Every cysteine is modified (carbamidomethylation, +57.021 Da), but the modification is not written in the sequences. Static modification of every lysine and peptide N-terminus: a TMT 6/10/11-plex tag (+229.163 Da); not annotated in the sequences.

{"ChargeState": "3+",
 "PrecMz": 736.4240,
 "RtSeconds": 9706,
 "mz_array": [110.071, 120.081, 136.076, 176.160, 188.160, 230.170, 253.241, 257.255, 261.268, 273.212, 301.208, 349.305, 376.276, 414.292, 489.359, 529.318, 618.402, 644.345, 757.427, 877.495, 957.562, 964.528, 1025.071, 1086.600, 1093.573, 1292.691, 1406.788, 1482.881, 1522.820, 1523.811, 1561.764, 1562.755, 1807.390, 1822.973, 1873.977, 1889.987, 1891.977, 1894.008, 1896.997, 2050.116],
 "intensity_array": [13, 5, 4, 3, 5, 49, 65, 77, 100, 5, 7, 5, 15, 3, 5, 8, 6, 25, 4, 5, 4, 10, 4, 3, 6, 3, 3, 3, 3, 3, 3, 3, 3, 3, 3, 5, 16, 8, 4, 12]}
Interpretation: ALDDIKESMQELK
How sure: 0.99
Elemental formula: C88[13C]12H170N19[15N]3O30S
Calculated mass: 2206.2488 Da
Intensity explained: 29%
Bond coverage: 11 of 12
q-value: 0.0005
Protein's organism: Mytilus galloprovincialis
Stretches of unproven order: M9-Q10
Peaks accounted for: {"tag ion": 230.17, "b4": 644.35, "y1": 376.28, "y6": 964.53, "b3": 529.32, "b1": 301.21, "y3": 618.40, "y7": 1093.57, "y2": 489.36, "a1": 273.21, "y5": 877.50, "b5": 757.43, "b2": 414.29}

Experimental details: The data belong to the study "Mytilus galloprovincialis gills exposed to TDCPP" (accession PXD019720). Sample organism: Mytilus galloprovincialis. Mediterranean mussels were exposed for 7 and 28 days to seawater (control), an acetone solvent control, or 10 µg/L of the flame retardant TDCPP, and their gill proteomes were compared. Gill protein pools from the six treatments were labelled with TMT 6-plex, with one pool per treatment in each of three multiplexed experiments. Each experiment was split into eight high-pH reversed-phase fractions. Sample conditions: run type: fraction series; material: gills; mixed conditions: control, solvent control (acetone) and TDCPP 10 µg/L at 7 and 28 days; extract: high pH reversed-phase peptide fraction; fraction: fraction 5. The digest was prepared with trypsin. Measurements were performed with LTQ Orbitrap Elite as the instrument.